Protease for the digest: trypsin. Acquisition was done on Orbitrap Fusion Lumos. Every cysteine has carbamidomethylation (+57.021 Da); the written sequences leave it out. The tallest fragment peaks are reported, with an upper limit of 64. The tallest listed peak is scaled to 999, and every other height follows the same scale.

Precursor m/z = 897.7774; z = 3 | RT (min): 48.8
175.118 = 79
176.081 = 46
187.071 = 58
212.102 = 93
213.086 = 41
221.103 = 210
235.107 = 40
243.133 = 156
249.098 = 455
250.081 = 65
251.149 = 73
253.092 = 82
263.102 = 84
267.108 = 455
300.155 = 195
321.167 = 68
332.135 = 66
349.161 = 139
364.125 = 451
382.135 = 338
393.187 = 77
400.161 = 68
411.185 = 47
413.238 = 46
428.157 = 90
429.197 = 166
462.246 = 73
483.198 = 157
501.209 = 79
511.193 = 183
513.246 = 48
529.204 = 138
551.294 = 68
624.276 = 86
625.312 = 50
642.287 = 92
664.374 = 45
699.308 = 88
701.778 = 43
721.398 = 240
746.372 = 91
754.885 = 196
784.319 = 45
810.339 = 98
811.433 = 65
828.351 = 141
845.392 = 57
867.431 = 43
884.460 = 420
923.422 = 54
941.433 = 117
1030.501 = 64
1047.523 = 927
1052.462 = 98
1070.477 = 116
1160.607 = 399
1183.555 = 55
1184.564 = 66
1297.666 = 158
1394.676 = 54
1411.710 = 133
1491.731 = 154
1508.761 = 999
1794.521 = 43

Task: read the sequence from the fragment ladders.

For the precursor at m/z 897.7774 in charge state 3+, the neutral mass is 2690.310 Da.

The y series goes from the C-terminus, and its starting value is water plus a proton (19.018):
y1 175.118: +156.100 = R
y ion 551.294: +376.176 = residues not identified by this step
y ion 664.374: +113.080 = L/I
y ion 721.398: +57.024 = G
y ion 884.460: +163.062 = Y
y ion 1047.523: +163.063 = Y
y ion 1160.607: +113.084 = L/I
y ion 1297.666: +137.059 = H
y ion 1411.710: +114.044 = N
y ion 1508.761: +97.051 = P
Whole peptide (MH+) minus the last y ion: 1182.56 = residues not identified by this step

Stepping through the b ions from the N-terminus, beginning from a proton (1.007):
b2 267.108: +266.101 = a gap that may be E + H (this step gives no order)
b3 382.135: +115.027 = D
b4 529.204: +147.069 = F
b5 642.287: +113.083 = L/I
b6 699.308: +57.021 = G
b7 828.351: +129.043 = E
b8 941.433: +113.082 = L/I
b9 1070.477: +129.044 = E
b10 1183.555: +113.078 = L/I

Partial sequence: {266.101}DFLGELELPNHLYYGL{376.176}R. Mass does not tell L from I, so L stands for either.

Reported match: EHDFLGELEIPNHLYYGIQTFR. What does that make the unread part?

266.101: EH, 266.102 by calculation
376.176: QTF, 376.175 by calculation
Peptide mass: 2690.313 Da (calculated).

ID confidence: confident, 99%
Annotated peaks:
ion	m/z
y1	175.118
internal-GE	187.071
internal-PN	212.102
internal-DF-CO	235.107
internal-EL	243.133
b2-H2O	249.098
internal-HL	251.149
internal-HD	253.092
internal-DF	263.102
b2	267.108
internal-LGE	300.155
internal-PNH	349.161
b3-H2O	364.125
b3	382.135
internal-HDF	400.161
internal-LGEL	413.238
internal-GELE	429.197
internal-IPNH	462.246
a4	501.209
b4-H2O	511.193
internal-HDFL	513.246
b4	529.204
y4	551.294
b5-H2O	624.276
internal-PNHLY	625.312
b5	642.287
y5	664.374
b6	699.308
y6	721.398
y12-NH3++	746.372
y12++	754.885
b7-H2O	810.339
y13++	811.433
b7	828.351
y7-NH3	867.431
y7	884.460
b8-H2O	923.422
b8	941.433
y8-NH3	1030.501
y8	1047.523
b9-H2O	1052.462
b9	1070.477
y9	1160.607
b10	1183.555
b10 13C	1184.564
y10	1297.666
y11	1411.710
y12-NH3	1491.731
y12	1508.761